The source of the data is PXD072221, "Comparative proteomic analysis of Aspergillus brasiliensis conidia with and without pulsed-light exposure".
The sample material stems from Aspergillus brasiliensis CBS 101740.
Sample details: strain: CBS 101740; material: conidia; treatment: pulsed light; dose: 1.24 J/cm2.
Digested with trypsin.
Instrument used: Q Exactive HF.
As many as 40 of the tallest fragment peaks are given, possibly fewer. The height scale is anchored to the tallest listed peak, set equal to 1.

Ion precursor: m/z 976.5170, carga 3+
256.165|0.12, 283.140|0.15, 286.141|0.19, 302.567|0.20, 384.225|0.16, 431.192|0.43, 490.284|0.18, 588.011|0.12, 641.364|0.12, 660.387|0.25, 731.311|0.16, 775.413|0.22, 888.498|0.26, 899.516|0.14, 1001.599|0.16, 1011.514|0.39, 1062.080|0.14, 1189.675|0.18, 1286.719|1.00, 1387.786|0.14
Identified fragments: y4 at 490.284, y6 at 660.387, y7 at 775.413, y8 at 888.498, y9 at 1001.599, y11 at 1189.675, y12 at 1286.719, y13 at 1387.786, b3 at 256.165, b5 at 384.225, b10 at 1011.514, int(NPA) at 283.140, int(PAFD) at 431.192
Sequence: IAAAGIDVWNPAFDVTPSTLIDGIITEK
How sure: 90%
Modified residues: none; Calculated mass: 2926.5328 Da; Precursor mass error: -1.2 ppm; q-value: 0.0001; Source protein: Methylthioribose-1-phosphate isomerase (MRI1, A0A1L9UGK1); Residues: 332-359; Taxon: Aspergillus brasiliensis; Neutral mass: 2926.529 Da; Residues the ladder does not order: I1-A3, A4-G5, I6-N10, P11-V15, S18-T19, G23-I24, I25-K28